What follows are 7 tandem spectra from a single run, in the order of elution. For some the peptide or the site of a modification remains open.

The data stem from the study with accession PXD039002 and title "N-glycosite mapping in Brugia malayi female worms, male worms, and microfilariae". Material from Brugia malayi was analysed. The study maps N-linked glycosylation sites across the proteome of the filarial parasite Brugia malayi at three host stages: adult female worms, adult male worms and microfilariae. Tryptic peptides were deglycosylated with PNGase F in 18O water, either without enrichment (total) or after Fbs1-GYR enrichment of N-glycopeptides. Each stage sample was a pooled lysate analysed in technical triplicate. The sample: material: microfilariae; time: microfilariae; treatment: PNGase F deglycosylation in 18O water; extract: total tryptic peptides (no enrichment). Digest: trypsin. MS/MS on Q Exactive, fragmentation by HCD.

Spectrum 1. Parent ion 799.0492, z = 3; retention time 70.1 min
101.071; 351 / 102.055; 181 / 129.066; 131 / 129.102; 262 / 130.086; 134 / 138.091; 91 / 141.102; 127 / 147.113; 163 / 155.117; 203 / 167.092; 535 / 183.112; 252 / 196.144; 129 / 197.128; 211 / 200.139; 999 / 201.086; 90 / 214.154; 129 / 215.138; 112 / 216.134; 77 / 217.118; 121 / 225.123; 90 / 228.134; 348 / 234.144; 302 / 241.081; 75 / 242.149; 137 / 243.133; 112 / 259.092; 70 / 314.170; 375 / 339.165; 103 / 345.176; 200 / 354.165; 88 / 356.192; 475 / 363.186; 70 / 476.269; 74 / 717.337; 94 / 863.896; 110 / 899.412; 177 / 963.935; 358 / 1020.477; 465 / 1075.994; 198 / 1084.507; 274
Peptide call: NLQIEAEQAH(cam)NNLEEEIESK
Est. probability: 25%
Other candidates: none found
Fragment matches: 101.071 imm. Q; 102.055 imm. E; 129.102 y1-H2O+; 130.086 y1-NH3+; 147.113 y1+; 200.139 a2+; 201.086 int EA; 214.154 int LQ-CO; 215.138 int IE-CO; 216.134 y2-H2O+; 217.118 y2-NH3+; 225.123 int IE-H2O; 228.134 b2+; 234.144 y2+; 241.081 int EE-H2O; 242.149 int LQ; 243.133 int IE; 259.092 int EE; 314.170 int IEA; 339.165 b3-NH3+; 345.176 y3-H2O+; 356.192 b3+; 363.186 y3+; 476.269 y4+; 863.896 y14++; 899.412 y15++; 963.935 y16++; 1020.477 y17++; 1075.994 y18-NH3++; 1084.507 y18++

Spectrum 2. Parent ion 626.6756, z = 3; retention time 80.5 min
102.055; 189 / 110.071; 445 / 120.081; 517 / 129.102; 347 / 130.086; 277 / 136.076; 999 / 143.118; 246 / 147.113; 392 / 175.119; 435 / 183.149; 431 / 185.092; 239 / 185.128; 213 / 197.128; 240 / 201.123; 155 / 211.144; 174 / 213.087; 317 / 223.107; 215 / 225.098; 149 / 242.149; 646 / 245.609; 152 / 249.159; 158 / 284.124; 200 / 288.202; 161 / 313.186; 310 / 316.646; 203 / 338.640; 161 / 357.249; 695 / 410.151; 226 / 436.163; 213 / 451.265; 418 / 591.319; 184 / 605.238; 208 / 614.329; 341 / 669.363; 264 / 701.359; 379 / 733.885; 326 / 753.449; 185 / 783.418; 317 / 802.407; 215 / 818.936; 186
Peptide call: GALAVEGVGFSHPDAIPLK
Est. probability: 90%
Other candidates: none found
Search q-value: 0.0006
Order not shown by the fragments: G1-L3, G7-V8, G9-H12, P13-I16, P17-L18
Fragment matches: 102.055 imm. E; 110.071 imm. H; 120.081 imm. F; 129.102 y1-H2O+; 130.086 y1-NH3+; 147.113 y1+; 242.149 b3+; 284.124 int PDA; 313.186 b4+; 357.249 y3+; 591.319 y11++; 669.363 y13++; 733.885 y14++; 753.449 y7+; 783.418 y15++; 818.936 y16++

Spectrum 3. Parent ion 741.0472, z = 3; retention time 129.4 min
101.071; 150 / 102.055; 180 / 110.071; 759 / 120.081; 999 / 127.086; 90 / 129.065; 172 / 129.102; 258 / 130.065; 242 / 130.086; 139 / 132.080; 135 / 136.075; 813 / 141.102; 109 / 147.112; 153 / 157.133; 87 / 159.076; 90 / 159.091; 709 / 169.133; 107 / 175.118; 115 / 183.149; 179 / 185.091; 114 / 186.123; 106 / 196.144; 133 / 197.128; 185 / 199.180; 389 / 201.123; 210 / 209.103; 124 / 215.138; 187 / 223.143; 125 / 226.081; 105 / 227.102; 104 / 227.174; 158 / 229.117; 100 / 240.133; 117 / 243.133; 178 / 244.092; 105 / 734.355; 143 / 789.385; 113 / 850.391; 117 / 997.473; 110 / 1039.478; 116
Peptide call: LLENVELEQLSYTFGEHAK picked at isotope +1
Est. probability: 60%
Other candidates: none found
Fragment matches: 101.071 imm. Q; 102.055 imm. E; 110.071 imm. H; 120.081 imm. F; 129.102 y1-H2O+; 130.086 y1-NH3+; 136.075 imm. Y; 147.112 y1+; 199.180 a2+; 201.123 y2-NH3+; 209.103 int HA; 215.138 int LE-CO; 226.081 int EN-H2O; 227.174 b2+; 229.117 int VE; 243.133 int LE; 244.092 int EN; 789.385 y7+; 997.473 y17++; 1039.478 y9+

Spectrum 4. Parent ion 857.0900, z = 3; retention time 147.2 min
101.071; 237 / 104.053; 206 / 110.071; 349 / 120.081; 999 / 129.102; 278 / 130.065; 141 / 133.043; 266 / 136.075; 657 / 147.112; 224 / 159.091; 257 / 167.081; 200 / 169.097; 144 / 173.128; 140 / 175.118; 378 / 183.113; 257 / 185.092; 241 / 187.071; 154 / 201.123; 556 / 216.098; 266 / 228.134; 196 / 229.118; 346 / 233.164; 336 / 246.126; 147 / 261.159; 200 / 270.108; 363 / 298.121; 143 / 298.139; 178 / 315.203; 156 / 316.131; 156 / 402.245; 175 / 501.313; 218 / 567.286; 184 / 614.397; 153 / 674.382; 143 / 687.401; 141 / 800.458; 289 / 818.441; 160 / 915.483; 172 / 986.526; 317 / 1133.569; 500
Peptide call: IFSQVVGDVDTC(cam)LPSMMAELNIK picked at isotope +2
Est. probability: 90%
Other candidates: none found
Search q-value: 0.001
Order not shown by the fragments: I1-F2, S3-V6, G7-L13, P14-M16, A18-I22
Fragment matches: 101.071 imm. Q; 104.053 imm. M; 120.081 imm. F; 129.102 y1-H2O+; 133.043 imm. C(cam); 147.112 y1+; 233.164 a2+; 261.159 b2+; 298.121 int PSM-H2O; 316.131 int PSM; 567.286 y10++; 674.382 b6+; 687.401 y6+; 818.441 y7+; 1133.569 y10+

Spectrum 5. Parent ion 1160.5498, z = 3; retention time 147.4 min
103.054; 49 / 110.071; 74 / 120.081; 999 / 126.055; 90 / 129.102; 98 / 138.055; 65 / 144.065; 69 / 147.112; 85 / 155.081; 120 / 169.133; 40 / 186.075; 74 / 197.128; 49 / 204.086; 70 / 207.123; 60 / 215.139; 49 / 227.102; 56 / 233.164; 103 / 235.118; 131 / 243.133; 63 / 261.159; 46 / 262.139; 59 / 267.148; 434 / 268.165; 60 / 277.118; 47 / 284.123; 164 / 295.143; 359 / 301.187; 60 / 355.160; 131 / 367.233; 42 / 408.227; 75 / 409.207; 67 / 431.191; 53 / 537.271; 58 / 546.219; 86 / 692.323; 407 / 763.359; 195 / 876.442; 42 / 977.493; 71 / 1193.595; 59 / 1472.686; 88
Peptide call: FFLEPEQPHLEESGVGDDFIN(deam)VTLAPGEFDK picked at isotope +2
Est. probability: 65%
Other candidates: FFLEPEQ(deam)PHLEESGVGDDFINVTLAPGEFDK picked at isotope +2 [15%]
Fragment matches (top candidate): 110.071 imm. H; 120.081 imm. F; 129.102 y1-H2O+; 147.112 y1+; 155.081 int PG; 197.128 int TL-H2O; 207.123 int PH-CO; 215.139 int TL; 227.102 int EP; 233.164 int FL-CO; 235.118 int PH; 243.133 int LE; 261.159 int FL; 262.139 y2+; 267.148 a2+; 277.118 int EF; 284.123 int PGE; 295.143 b2+; 355.160 int PEQ; 408.227 b3+; 409.207 y3+; 431.191 int PGEF; 537.271 b4+; 546.219 int PGEFD; 692.323 y6+; 763.359 b6+; 876.442 y8+; 977.493 y9+

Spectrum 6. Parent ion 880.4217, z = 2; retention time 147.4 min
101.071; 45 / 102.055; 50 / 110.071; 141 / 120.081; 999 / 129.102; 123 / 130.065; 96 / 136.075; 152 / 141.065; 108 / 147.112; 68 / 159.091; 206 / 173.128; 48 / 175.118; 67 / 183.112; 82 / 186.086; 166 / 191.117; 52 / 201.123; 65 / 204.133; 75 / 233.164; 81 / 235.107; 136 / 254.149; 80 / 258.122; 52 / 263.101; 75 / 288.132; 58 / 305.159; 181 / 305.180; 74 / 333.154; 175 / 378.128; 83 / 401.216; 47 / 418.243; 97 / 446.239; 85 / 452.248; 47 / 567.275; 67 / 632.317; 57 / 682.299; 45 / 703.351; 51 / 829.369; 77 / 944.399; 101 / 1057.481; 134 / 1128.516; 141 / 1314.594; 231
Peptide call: GGAFIWALDFDDFTGK
Est. probability: 99%
Other candidates: none found
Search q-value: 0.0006
Order not shown by the fragments: G1-A3
Fragment matches: 120.081 imm. F; 129.102 y1-H2O+; 147.112 y1+; 159.091 imm. W; 186.086 b3+; 204.133 y2+; 235.107 int DF-CO; 258.122 int WA; 263.101 int DF; 305.159 a4+; 305.180 y3+; 333.154 b4+; 378.128 int DFD; 418.243 a5+; 446.239 b5+; 452.248 y4+; 567.275 y5+; 632.317 b6+; 682.299 y6+; 703.351 b7+; 829.369 y7+; 944.399 y8+; 1057.481 y9+; 1128.516 y10+; 1314.594 y11+

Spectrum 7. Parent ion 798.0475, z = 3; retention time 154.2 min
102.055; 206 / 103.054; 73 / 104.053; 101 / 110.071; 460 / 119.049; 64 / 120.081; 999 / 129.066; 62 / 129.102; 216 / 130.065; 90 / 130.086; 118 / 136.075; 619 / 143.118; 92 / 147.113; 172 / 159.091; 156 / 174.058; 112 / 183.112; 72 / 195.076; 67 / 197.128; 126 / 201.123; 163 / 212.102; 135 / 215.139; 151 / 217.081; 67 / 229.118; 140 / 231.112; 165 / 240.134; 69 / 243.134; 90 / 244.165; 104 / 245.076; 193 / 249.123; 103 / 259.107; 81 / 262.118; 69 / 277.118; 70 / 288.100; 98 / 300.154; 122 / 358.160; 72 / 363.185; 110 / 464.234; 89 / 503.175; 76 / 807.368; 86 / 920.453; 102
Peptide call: EFEDLLFDYGLELDEVTSEK picked at isotope +1
Est. probability: 90%
Other candidates: none found
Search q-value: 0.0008
Order not shown by the fragments: E1-F2, E3-E12, D14-V16, S18-E19
Fragment matches: 102.055 a1+; 120.081 imm. F; 129.102 y1-H2O+; 130.086 y1-NH3+; 136.075 imm. Y; 147.113 y1+; 183.112 int VT-H2O; 201.123 int VT; 215.139 int LE-CO; 217.081 int SE; 229.118 int DL; 243.134 int LE; 245.076 int ED; 249.123 a2+; 259.107 b2-H2O+; 277.118 b2+; 300.154 int GLE; 358.160 int EDL; 363.185 y3+; 464.234 y4+; 503.175 b4-H2O+; 807.368 y7+; 920.453 y8+